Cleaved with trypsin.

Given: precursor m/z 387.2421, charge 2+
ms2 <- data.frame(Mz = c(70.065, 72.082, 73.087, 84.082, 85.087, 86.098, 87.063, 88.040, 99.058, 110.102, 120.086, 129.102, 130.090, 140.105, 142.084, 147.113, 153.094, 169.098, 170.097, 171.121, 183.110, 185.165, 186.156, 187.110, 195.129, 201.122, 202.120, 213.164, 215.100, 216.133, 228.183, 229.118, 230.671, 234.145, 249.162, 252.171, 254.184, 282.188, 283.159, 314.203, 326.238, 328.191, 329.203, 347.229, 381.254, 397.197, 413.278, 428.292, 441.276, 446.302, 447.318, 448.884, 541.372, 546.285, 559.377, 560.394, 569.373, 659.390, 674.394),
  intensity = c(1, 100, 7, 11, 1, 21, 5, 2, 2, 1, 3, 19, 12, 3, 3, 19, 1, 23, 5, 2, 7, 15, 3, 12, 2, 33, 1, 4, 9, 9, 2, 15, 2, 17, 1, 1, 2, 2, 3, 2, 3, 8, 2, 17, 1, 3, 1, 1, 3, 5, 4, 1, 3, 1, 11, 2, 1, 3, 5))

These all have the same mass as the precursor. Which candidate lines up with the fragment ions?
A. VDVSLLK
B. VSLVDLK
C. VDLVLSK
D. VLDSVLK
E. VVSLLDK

C
b and y ion matches: 4 for A, 3 for B, 8 for C, 5 for D and 2 for E.

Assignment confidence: 99%
Annotated peaks:
m/z 147.113: y1 +K
m/z 234.145: y2 +S
m/z 347.229: y3 +L
m/z 446.302: y4 +V
m/z 559.377: y5 +L
m/z 674.394: y6 +D
m/z 215.100: b2 +VD
m/z 328.191: b3 +L
m/z 129.102: y1-H2O
m/z 130.090: y1-NH3
m/z 216.133: y2-H2O
m/z 428.292: y4-H2O
m/z 541.372: y5-H2O
m/z 329.203: y6-NH3(2+)
m/z 187.110: a2
m/z 183.110: internal LS-H2O
m/z 185.165: internal LV-CO
m/z 201.122: internal LS
m/z 213.164: internal LV
m/z 229.118: internal DL
m/z 326.238: internal LVL
m/z 413.278: internal LVLS
m/z 441.276: internal DLVL
m/z 72.082: Imm-V
m/z 84.082: Imm-K-NH3
m/z 86.098: Imm-L/I
m/z 88.040: Imm-D
m/z 73.087: Imm-V iso1
m/z 85.087: Imm-K-NH3 iso1